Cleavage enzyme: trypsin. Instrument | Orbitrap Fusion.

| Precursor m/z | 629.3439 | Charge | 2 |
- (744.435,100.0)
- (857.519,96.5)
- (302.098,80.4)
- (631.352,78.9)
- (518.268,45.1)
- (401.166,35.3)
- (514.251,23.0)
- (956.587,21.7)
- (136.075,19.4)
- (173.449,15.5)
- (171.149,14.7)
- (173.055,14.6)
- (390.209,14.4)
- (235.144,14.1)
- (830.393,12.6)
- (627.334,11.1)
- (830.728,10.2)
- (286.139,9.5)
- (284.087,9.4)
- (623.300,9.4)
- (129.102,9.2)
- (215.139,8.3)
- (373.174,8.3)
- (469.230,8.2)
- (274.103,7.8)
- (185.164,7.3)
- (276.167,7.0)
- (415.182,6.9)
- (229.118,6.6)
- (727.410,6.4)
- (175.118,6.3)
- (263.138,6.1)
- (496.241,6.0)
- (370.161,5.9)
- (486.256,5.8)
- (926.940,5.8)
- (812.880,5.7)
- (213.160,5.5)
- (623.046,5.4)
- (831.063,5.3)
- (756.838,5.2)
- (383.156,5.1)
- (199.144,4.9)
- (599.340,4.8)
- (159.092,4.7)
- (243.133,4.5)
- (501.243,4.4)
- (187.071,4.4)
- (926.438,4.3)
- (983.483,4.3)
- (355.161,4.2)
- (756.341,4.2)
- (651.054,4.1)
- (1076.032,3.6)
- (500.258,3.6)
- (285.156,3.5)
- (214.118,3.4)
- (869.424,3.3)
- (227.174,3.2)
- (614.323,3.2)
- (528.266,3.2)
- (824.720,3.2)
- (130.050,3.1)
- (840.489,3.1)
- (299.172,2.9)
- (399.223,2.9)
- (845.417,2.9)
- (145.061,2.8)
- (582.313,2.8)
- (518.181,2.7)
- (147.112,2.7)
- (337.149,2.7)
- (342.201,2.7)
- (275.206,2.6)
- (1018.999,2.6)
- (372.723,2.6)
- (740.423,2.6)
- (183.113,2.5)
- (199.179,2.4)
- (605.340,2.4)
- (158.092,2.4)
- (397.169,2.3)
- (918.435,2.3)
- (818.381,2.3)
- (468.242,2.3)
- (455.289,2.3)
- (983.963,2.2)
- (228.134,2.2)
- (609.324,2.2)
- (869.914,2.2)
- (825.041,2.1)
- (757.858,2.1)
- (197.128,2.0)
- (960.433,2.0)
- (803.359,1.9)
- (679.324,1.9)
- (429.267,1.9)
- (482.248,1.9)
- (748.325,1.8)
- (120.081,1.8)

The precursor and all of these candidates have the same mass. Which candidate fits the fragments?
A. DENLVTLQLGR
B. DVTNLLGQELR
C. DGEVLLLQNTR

(C)
Ion matches (b and y): 1 for A, 1 for B and 16 for C.

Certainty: 0.99
Identified fragments: y1+ at 175.118; y2+ at 276.167; y3+ at 390.209; y4+ at 518.268; y5+ at 631.352; y6+ at 744.435; y6++ at 372.723; y7+ at 857.519; y7++ at 429.267; y8+ at 956.587; b2+ at 173.055; b3+ at 302.098; b4+ at 401.166; b5+ at 514.251; b6+ at 627.334; b7+ at 740.423; y1-NH3+ at 158.092; y4-H2O+ at 500.258; y4-NH3+ at 501.243; y5-NH3+ at 614.323; y6-NH3+ at 727.410; y7-NH3+ at 840.489; b3-H2O+ at 284.087; b4-H2O+ at 383.156; b5-H2O+ at 496.241; b6-H2O+ at 609.324; a2+ at 145.061; a3+ at 274.103; a4+ at 373.174; a5+ at 486.256; a6+ at 599.340; internal-VL-CO at 185.164; internal-GE at 187.071; internal-LL-CO at 199.179; internal-VL at 213.160; internal-LL at 227.174; internal-EV at 229.118; internal-GEV at 286.139; internal-EVL at 342.201; internal-GEVL at 399.223; internal-EVLL at 455.289